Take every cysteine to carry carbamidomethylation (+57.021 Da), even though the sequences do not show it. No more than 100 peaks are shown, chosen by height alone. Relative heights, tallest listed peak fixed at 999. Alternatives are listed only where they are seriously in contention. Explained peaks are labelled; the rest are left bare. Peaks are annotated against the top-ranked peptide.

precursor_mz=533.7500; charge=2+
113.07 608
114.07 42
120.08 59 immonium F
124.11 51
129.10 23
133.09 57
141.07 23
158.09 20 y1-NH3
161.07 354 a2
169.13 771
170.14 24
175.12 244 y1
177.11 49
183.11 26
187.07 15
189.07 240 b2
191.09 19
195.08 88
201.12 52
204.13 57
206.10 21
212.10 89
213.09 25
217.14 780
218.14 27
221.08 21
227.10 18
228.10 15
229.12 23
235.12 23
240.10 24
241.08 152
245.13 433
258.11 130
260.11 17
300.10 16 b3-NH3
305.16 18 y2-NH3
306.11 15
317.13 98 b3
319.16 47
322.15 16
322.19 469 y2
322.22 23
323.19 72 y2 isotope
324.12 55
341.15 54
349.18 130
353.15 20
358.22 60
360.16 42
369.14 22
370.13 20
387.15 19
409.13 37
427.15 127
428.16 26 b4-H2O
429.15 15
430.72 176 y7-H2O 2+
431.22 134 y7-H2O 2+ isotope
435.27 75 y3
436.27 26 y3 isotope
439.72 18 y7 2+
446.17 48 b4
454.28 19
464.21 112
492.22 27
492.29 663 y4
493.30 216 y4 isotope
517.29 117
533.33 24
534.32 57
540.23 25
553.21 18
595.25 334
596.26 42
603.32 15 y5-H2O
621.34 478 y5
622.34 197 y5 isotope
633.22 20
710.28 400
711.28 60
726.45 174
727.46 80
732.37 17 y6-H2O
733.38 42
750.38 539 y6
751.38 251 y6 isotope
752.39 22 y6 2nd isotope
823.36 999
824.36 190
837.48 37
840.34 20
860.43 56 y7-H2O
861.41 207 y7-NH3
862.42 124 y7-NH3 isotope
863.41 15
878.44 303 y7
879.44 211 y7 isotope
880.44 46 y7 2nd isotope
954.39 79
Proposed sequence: GMQEEGLFR [fairly confident]
Elemental formula: C45H71N13O15S | Monoisotopic mass: 1065.4913 Da | Bond coverage: 7 of 8 | Source protein: Rho GTPase-activating protein 44 (ARHGAP44, Q17R89) | Neutral mass: 1065.485 Da | Residues whose order the peaks leave open: G1-M2

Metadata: Source organism: Homo sapiens. Fragment ions were generated by HCD.